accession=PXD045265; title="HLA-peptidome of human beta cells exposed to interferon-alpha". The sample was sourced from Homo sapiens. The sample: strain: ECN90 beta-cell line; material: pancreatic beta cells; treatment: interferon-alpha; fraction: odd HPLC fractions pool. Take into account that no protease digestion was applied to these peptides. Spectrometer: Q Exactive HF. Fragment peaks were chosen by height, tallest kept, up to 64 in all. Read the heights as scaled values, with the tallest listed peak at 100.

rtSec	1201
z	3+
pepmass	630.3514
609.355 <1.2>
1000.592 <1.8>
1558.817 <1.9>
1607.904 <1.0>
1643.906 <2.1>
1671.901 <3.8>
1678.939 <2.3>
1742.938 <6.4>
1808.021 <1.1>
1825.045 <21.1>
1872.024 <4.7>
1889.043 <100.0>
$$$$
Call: RM(ox)KEAKEKRQEQIAK
Posterior probability: 0.90
Also possible: none in contention
Mods: oxidation on M2
Elemental formula: C78H141N27O25S
Calculated monoisotopic mass: 1888.0313 Da
Precursor mass error: +0.6 ppm
Matched intensity: 81%
Cleavages seen: 4 of 14
Protein match: Small ribosomal subunit protein eS6 (RPS6, P62753)
Position in protein: 216-230
Species: Homo sapiens
Fragment matches: precursor+ at 1889.043, b14+ at 1742.938, b13+ at 1671.901, b14-CH4SO+ at 1678.939, a13+ at 1643.906, b12+ at 1558.817, y8+ at 1000.592, b13-CH4SO+ at 1607.904